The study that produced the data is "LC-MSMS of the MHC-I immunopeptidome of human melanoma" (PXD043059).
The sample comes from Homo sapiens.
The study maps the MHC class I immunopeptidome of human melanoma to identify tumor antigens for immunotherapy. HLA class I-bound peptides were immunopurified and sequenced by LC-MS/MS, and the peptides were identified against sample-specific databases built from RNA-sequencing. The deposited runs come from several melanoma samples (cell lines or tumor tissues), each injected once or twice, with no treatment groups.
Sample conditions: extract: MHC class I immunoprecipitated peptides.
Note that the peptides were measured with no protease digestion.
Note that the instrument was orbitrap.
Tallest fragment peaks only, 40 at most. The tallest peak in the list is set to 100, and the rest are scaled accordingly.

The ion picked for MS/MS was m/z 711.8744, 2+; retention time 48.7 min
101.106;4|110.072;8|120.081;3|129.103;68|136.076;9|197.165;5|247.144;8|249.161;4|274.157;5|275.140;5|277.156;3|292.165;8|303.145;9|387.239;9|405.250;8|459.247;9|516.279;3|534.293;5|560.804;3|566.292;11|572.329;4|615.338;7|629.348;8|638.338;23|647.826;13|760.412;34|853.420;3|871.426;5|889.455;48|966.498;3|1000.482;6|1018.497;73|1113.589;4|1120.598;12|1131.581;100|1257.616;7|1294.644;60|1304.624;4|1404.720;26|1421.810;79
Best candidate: KYLEESTIRHF
How sure: 99%
PTMs: none; Elemental formula: C65H99N17O19; Calculated monoisotopic mass: 1421.7303 Da; Precursor error: +2.8 ppm; Intensity explained: 65%; Bonds covered: 8 of 10; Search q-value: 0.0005; Protein: Angiomotin-like protein 1 (AMOTL1, Q8IY63); Residues: 690-700; Organism: Homo sapiens; Measured neutral mass: 1421.734 Da
Fragment annotation: {"101.106": "a1", "110.072": "H immonium", "120.081": "F immonium", "136.076": "Y immonium", "249.161": "YL-CO internal", "274.157": "b2-H2O", "275.140": "b2-NH3", "277.156": "YL internal", "292.165": "b2", "303.145": "y2", "387.239": "b3-H2O", "405.250": "b3", "459.247": "y3", "516.279": "b4-H2O", "534.293": "b4", "560.804": "b9++", "566.292": "y9++", "572.329": "y4", "647.826": "y10++", "760.412": "y6", "889.455": "y7", "1000.482": "y8-H2O", "1018.497": "y8", "1120.598": "b9", "1131.581": "y9", "1294.644": "y10"}